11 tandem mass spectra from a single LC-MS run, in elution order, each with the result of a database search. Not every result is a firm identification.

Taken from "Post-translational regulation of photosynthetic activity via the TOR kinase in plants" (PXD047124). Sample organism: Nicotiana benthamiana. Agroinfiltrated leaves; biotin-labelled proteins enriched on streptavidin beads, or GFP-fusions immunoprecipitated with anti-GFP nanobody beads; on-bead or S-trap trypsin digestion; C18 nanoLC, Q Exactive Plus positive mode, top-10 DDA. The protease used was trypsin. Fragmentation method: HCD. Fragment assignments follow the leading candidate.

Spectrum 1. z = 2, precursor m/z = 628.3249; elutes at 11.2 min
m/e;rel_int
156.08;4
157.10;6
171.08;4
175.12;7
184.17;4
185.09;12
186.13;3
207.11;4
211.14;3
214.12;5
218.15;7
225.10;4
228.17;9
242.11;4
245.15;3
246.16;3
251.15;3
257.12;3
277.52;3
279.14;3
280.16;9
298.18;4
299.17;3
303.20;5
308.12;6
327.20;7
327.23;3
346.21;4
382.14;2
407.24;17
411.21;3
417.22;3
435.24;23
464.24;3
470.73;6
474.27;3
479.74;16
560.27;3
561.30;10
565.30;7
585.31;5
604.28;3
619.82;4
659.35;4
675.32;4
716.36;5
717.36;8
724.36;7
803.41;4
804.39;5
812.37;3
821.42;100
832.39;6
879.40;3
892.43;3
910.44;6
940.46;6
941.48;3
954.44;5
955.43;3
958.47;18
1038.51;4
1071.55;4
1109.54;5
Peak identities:
218.15: y2
346.21: y3
474.27: y4
561.30: y5
724.36: y6
821.42: y7
411.21: y7^2+
958.47: y8
479.74: y8^2+
1071.55: y9
185.09: b2
298.18: b3
435.24: b4
910.44: b8
1038.51: b9
1109.54: b10
803.41: y7-H2O
804.39: y7-NH3
940.46: y8-H2O
470.73: y8-H2O^2+
280.16: b3-H2O
417.22: b4-H2O
892.43: b8-H2O
157.10: a2
407.24: a4
211.14: PI internal
251.15: IH internal
257.12: QQ internal
604.28: PYSQQ internal
Peptide candidates:
1. SPIHPYSQQAK, favoured, 75%
Neutral mass: 1254.635 Da

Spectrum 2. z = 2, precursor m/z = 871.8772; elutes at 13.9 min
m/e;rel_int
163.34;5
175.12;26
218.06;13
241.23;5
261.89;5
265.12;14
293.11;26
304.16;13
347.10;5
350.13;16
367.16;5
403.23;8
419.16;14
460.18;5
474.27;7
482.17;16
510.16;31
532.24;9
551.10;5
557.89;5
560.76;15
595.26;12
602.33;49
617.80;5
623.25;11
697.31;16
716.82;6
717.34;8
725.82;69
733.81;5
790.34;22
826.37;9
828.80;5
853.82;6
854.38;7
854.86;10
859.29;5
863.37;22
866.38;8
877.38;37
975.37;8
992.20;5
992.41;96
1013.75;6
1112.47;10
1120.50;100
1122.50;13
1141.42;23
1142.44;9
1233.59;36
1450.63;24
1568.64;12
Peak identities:
175.12: y1
304.16: y2
403.23: y3
474.27: y4
602.33: y5
877.38: y7
992.41: y8
1120.50: y9
560.76: y9^2+
1233.59: y10
697.31: y11^2+
1450.63: y12
725.82: y12^2+
790.34: y13^2+
293.11: b2
350.13: b3
510.16: b4
623.25: b5
866.38: b7
1141.42: b9
1568.64: b13
975.37: y8-NH3
716.82: y12-H2O^2+
265.12: a2
482.17: a4
595.26: a5
863.37: prec-NH3^2+
218.06: GC(cam) internal
347.10: EGC(cam) internal
Peptide candidates:
1. YEGC(cam)IKDC(cam)DQAVER, favoured, 75%
Neutral mass: 1741.740 Da

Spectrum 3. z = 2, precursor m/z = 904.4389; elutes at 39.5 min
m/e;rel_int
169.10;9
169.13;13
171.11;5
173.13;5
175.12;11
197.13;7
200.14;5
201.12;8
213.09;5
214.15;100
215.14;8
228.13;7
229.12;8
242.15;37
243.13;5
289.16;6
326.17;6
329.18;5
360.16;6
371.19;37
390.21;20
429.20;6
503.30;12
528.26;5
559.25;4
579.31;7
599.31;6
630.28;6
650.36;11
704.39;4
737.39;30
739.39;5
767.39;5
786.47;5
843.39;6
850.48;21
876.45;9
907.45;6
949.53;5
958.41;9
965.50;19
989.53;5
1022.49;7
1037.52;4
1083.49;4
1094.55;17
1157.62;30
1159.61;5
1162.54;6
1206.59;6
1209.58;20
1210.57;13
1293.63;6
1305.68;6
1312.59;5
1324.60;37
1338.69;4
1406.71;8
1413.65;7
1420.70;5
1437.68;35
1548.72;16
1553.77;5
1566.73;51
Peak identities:
175.12: y1
289.16: y2
390.21: y3
503.30: y4
650.36: y5
737.39: y6
850.48: y7
965.50: y8
1094.55: y9
1209.58: y10
1324.60: y11
1437.68: y12
1566.73: y13
242.15: b2
371.19: b3
599.31: b5
958.41: b8
1548.72: y13-H2O
214.15: a2
173.13: IS-CO internal
197.13: IT-H2O internal
201.12: IS internal
215.14: IT internal
229.12: LD internal
243.13: IE internal
329.18: ITN internal
Peptide candidates:
1. (cam)-AIELDDEDISFITNR, favoured, 70%
Neutral mass: 1806.863 Da

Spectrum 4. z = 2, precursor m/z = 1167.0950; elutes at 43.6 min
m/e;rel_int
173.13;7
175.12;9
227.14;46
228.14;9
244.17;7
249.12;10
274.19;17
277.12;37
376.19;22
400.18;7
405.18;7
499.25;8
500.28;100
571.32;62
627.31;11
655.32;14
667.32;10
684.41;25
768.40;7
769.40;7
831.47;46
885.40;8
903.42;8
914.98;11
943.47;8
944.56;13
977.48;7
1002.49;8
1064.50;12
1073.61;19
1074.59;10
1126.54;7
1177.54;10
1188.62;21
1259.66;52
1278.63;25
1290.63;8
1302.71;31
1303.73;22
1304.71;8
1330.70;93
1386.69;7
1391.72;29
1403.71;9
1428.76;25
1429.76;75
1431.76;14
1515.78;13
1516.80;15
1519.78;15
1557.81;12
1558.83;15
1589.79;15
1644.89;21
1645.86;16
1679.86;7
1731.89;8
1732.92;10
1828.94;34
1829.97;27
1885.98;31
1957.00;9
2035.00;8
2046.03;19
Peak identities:
175.12: y1
274.19: y2
500.28: y4
571.32: y5
684.41: y6
831.47: y7
944.56: y8
1073.61: y9
1188.62: y10
1259.66: y11
1330.70: y12
1429.76: y13
1557.81: y14
1731.89: y16
1828.94: y17
914.98: y17^2+
1885.98: y18
943.47: y18^2+
1957.00: y19
277.12: b2
376.19: b3
903.42: b9
1002.49: b10
885.40: b9-H2O
1126.54: b12-H2O
249.12: a2
228.14: QV internal
400.18: PSSQ internal
499.25: PSSQV internal
Peptide candidates:
1. FEVAGPSSQVAADEIFLAPEVR as its M+1 isotope, secure, 99%
From protein: non-specific serine/threonine protein kinase (LOC104213711, A0A1U7V988)
Position in protein: 230-251
Neutral mass: 2332.175 Da (M+1 peak)

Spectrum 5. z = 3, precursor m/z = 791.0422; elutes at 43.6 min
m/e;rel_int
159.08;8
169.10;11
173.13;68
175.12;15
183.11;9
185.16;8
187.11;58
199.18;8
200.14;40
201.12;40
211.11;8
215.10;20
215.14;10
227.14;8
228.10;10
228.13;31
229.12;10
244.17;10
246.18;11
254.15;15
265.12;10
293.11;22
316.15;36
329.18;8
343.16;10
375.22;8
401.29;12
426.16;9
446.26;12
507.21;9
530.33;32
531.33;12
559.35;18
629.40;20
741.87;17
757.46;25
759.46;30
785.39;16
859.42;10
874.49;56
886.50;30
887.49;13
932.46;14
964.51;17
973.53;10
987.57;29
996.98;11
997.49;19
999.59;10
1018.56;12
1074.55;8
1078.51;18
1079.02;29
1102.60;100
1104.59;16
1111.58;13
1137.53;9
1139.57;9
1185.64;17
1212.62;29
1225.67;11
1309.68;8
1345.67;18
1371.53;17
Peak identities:
175.12: y1
401.29: y3
530.33: y4
629.40: y5
757.46: y6
886.50: y7
999.59: y8
1185.64: y10
1345.67: y11
741.87: y12^2+
785.39: y13^2+
932.46: y15^2+
996.98: y16^2+
1078.51: y17^2+
215.10: b2
507.21: b4
1371.53: b11
187.11: a2
1079.02: y17^2+ isotope
Peptide candidates:
1. DVYEFFSHC(cam)GEIEQVEIIR as its M+1 isotope, secure, 99%
From protein: Binding partner of ACD11 1 isoform X1 (LOC107759357, A0AC58SZU2)
Position in protein: 21-39
Neutral mass: 2370.105 Da (M+1 peak)

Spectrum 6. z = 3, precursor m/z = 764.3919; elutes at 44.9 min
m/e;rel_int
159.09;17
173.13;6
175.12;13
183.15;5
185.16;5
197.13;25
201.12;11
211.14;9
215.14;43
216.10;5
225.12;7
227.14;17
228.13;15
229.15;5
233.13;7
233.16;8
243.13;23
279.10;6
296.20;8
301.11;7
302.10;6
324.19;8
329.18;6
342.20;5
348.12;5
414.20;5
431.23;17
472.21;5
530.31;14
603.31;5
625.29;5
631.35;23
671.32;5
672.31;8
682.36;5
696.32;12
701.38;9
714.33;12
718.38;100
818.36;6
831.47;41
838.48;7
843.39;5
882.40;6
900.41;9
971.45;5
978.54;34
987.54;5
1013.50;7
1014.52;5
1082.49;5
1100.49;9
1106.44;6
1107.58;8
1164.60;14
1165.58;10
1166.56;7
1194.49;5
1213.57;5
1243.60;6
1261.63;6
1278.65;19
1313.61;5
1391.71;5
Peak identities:
175.12: y1
431.23: y3
530.31: y4
631.35: y5
243.13: b2
342.20: b3
714.33: b7
900.41: b8
1013.50: b9
225.12: b2-H2O
324.19: b3-H2O
625.29: b6-H2O
696.32: b7-H2O
882.40: b8-H2O
215.14: a2
302.10: ADD internal
329.18: TVQ internal
159.09: Imm-W
Peptide candidates:
1. ELVADDAWLNAEFIATVQQR as its M+2 isotope, probable, 90%
From protein: Malate dehydrogenase (LOC104220782, A0A1U7W6Z1)
Position in protein: 212-231
Neutral mass: 2290.154 Da (M+2 peak)

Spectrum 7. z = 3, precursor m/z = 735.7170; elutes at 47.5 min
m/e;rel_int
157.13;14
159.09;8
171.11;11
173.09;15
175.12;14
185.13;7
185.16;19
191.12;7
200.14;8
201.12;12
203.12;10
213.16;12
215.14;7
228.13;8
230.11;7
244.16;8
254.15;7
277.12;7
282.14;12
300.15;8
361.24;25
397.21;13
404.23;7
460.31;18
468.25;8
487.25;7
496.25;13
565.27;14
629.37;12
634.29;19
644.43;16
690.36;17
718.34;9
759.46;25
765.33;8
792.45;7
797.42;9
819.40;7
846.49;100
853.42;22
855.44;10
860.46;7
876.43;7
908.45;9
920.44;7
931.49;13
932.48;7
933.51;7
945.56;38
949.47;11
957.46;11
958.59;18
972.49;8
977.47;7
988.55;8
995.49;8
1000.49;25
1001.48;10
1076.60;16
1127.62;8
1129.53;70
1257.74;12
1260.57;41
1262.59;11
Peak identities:
361.24: y3
460.31: y4
644.43: y6
759.46: y7
846.49: y8
945.56: y9
1076.60: y10
855.44: y15^2+
173.09: b2
496.25: b5
690.36: b7
853.42: b8
1000.49: b9
1129.53: b10
565.27: b10^2+
1260.57: b11
972.49: a9
157.13: AI-CO internal
185.13: AI internal
185.16: IV-CO internal
201.12: VT internal
213.16: IV internal
215.14: TL internal
277.12: FE internal
300.15: DAI internal
634.29: PPYFE internal
765.33: PPYFEM internal
Peptide candidates:
1. TASVHPPYFEMVSDAIVTLK, favoured, 75%
Neutral mass: 2204.129 Da

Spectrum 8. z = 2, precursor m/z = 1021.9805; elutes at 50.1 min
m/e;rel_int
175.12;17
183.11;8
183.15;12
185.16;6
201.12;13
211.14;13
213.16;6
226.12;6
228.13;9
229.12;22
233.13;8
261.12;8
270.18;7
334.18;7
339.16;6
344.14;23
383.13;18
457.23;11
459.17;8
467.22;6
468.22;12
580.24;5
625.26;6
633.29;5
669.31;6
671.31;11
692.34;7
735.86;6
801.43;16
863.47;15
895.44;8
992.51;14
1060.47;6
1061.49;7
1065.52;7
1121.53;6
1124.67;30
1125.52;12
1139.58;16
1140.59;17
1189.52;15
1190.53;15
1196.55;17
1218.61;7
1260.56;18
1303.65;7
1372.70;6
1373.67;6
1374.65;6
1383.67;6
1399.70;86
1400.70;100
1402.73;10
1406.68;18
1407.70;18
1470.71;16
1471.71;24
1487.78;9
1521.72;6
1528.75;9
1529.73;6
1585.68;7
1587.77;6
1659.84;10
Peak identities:
175.12: y1
467.22: y3
671.31: y5
1060.47: y8
1189.52: y9
1260.56: y10
1373.67: y11
1470.71: y12
735.86: y12^2+
229.12: b2
457.23: b4
669.31: b6
1125.52: y9-CH4SO
1521.72: y13-CH4SO
201.12: a2
1190.53: y9 isotope
1471.71: y12 isotope
Peptide candidates:
1. IDLDDPLAEELM(ox)GFYER as its M+1 isotope, secure, 99%
Neutral mass: 2041.946 Da (M+1 peak)

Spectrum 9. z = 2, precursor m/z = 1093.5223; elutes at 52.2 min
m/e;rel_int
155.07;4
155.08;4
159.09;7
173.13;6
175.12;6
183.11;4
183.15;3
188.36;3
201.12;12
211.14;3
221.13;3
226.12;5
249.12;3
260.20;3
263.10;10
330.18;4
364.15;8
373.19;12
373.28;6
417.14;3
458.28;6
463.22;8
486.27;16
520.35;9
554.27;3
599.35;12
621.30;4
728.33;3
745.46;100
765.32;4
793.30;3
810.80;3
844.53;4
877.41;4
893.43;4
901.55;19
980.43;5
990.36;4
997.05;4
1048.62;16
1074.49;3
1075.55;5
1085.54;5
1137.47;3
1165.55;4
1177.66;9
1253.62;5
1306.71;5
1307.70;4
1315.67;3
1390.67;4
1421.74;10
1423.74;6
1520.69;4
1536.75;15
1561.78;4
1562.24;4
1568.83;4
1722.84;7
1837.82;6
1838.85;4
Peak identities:
260.20: y2
373.28: y3
520.35: y4
745.46: y7
844.53: y8
901.55: y9
1048.62: y10
1177.66: y11
1306.71: y12
1421.74: y13
1536.75: y14
1722.84: y15
201.12: b2
463.22: b4
183.11: b2-H2O
330.18: b3-H2O
173.13: a2
155.08: PG internal
226.12: PGA internal
249.12: TF internal
263.10: FD internal
364.15: TFD internal
373.19: PGAF internal
486.27: PGAFI internal
599.35: PGAFII internal
159.09: Imm-W
Peptide candidates:
1. VTFDWDDEEFGVPGAFIIK as its M+1 isotope, probable, 90%
Neutral mass: 2185.030 Da (M+1 peak)

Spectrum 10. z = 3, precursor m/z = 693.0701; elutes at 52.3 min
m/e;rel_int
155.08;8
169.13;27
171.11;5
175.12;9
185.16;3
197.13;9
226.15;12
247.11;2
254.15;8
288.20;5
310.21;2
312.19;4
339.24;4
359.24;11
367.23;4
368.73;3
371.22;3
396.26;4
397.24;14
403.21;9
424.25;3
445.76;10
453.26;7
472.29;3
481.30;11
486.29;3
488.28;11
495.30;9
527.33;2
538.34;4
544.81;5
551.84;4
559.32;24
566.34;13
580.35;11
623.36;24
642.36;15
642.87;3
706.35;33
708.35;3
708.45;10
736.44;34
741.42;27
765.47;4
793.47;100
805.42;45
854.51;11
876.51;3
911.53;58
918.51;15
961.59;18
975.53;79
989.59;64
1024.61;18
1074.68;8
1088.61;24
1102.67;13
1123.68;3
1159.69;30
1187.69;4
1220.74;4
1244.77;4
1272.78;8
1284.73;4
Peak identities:
175.12: y1
975.53: y8
1088.61: y9
544.81: y9^2+
1187.69: y10
445.76: b8^2+
989.59: b9
495.30: b9^2+
1102.67: b10
551.84: b10^2+
486.29: b9-H2O^2+
961.59: a9
1074.68: a10
Peptide candidates:
1. VKLNLHQGVLFIAQNQVR, outside chance, 25%
Neutral mass: 2076.188 Da

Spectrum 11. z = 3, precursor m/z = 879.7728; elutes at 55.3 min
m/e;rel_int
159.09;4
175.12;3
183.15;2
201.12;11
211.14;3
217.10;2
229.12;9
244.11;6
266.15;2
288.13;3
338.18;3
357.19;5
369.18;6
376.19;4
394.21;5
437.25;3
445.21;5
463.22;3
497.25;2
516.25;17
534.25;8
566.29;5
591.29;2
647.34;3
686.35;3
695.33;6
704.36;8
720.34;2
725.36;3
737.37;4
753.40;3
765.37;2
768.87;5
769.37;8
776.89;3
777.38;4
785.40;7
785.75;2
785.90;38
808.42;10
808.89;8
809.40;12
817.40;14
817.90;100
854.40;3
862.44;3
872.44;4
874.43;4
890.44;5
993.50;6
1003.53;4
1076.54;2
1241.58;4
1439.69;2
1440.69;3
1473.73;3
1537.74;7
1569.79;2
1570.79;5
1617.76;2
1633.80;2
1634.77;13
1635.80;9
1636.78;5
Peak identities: none
Peptide candidates: no reliable match
Neutral mass: 2636.297 Da